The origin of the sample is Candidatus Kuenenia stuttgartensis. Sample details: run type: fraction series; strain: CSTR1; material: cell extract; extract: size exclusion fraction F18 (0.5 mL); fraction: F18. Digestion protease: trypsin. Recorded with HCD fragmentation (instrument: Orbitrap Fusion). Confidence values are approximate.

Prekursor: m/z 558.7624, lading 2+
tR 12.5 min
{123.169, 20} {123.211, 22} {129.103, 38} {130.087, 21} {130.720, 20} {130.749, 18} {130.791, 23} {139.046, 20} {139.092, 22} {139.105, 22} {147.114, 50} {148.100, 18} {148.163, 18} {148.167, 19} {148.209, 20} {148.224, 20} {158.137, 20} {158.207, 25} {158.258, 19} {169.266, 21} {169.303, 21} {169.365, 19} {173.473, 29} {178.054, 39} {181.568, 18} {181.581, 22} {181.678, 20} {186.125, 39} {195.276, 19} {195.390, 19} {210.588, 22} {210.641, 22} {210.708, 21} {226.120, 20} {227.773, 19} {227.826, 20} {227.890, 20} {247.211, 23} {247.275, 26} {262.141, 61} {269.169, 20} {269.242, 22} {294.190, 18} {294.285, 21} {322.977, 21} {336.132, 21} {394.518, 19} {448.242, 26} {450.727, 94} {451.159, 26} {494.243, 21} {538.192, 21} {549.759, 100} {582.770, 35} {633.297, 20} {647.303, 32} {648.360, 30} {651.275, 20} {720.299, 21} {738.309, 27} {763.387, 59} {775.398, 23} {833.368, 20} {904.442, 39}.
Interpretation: ESHDSISVDK, near certain, 99%
PTMs: none
Formula: C45H73N13O20
Calculated mass: 1115.5095 Da
Error: +0.7 ppm
Explained intensity: 36%
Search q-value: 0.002
Taxon: Kuenenia stuttgartiensis
Identified fragments:
| m/z | ion |
|---|---|
| 147.11 | y1 |
| 262.14 | y2 |
| 448.24 | y4 |
| 648.36 | y6 |
| 763.39 | y7 |
| 450.73 | y8 2+ |
| 494.24 | y9 2+ |
| 129.10 | y1-H2O |
| 130.09 | y1-NH3 |
| 336.13 | b3-H2O |
| 451.16 | b4-H2O |
| 538.19 | b5-H2O |
| 651.28 | b6-H2O |
| 738.31 | b7-H2O |
| 549.76 | precursor-H2O 2+ |